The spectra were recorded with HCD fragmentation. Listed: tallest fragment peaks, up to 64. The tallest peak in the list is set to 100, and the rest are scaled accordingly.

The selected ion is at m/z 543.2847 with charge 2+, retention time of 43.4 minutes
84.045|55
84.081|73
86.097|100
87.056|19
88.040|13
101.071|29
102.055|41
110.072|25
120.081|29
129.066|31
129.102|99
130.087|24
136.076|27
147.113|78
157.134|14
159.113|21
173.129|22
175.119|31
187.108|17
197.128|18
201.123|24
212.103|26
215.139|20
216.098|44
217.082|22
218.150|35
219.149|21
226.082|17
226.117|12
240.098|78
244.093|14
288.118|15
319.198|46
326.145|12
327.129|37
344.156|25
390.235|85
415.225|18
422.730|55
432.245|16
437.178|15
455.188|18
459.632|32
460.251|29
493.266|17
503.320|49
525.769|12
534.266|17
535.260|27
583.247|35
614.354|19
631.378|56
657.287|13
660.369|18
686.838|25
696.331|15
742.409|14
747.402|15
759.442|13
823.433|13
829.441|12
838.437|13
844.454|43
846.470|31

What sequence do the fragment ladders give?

For the precursor at m/z 543.2847 in charge state 2+, the neutral mass is 1084.555 Da.

Beginning at water plus a proton (19.018), read the y ions from the C-terminus:
y1 147.113: +128.095 = K
y2 218.150: +71.037 = A
y3 319.198: +101.048 = T
y4 390.235: +71.037 = A
y5 503.320: +113.085 = L/I
y6 631.378: +128.058 = Q
y7 759.442: +128.064 = Q
y8 846.470: +87.028 = S
Beyond the last y ion, up to the whole peptide (MH+): 239.09 = an open gap

b ladder from the N-terminus, baseline proton = 1.007:
b? 240.098: +239.091 = an open gap
b? 327.129: +87.031 = S
b? 455.188: +128.059 = Q
b? 583.247: +128.059 = Q
b? 696.331: +113.084 = L/I

What the steps support is [gap 239.091]SQQLATAK; they leave the rest open. L stands for leucine or isoleucine, which have the same mass.

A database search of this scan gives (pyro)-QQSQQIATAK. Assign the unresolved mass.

Gap 239.091 -> (pyro)-QQ (239.091)
Calculated mass 1084.551 Da; observed 1084.555 Da.

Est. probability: 99%
Peak labels:
a(1)	84.045
imm. K-NH3	84.081
imm. L/I	86.097
imm. Q	101.071
y(1)-H2O	129.102
y(1)-NH3	130.087
y(1)	147.113
y(2)-NH3	201.123
a(2)	212.103
internal QS	216.098
y(2)	218.150
b(2)	240.098
y(3)	319.198
internal QSQ-H2O	326.145
b(3)	327.129
internal QSQ	344.156
y(4)	390.235
y(8)-NH3++	415.225
b(4)-H2O	437.178
b(4)	455.188
y(5)	503.320
b(5)	583.247
y(6)-NH3	614.354
y(6)	631.378
b(6)	696.331
y(7)-NH3	742.409
y(7)	759.442
y(8)-NH3	829.441
y(8)	846.470